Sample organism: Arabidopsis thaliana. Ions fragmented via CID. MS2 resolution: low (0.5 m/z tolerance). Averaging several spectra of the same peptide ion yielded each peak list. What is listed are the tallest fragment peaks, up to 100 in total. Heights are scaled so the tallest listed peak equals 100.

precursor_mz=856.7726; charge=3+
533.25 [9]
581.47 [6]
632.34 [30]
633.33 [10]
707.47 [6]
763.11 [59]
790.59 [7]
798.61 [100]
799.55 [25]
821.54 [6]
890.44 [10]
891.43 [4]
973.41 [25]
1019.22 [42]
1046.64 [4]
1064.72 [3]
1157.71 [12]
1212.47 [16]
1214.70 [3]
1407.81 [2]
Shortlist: {"(itraq4)-QSGDLEDK(itraq4)SYLALIDVDENR": "90%"}
PTMs: an iTRAQ 4-plex tag on the N-terminus and an iTRAQ 4-plex tag on K8
Share of listed intensity explained: 78%
Protein: Pentatricopeptide repeat-containing protein At1g02150 (At1g02150, Q8LPS6)
Location: 482-501
Species: Arabidopsis thaliana
Residues whose order the peaks leave open: Q1-D4, L5-K8, S9-Y10, L13-D15, D17-R20
Assigned peaks: 533.25 -> y4, 632.34 -> y5, 973.41 -> y8, 1157.71 -> y10, 1407.81 -> y12, 1019.22 -> y16^2, 581.47 -> b8^2, 763.11 -> b11^2, 798.61 -> b12^2, 633.33 -> y5 M+1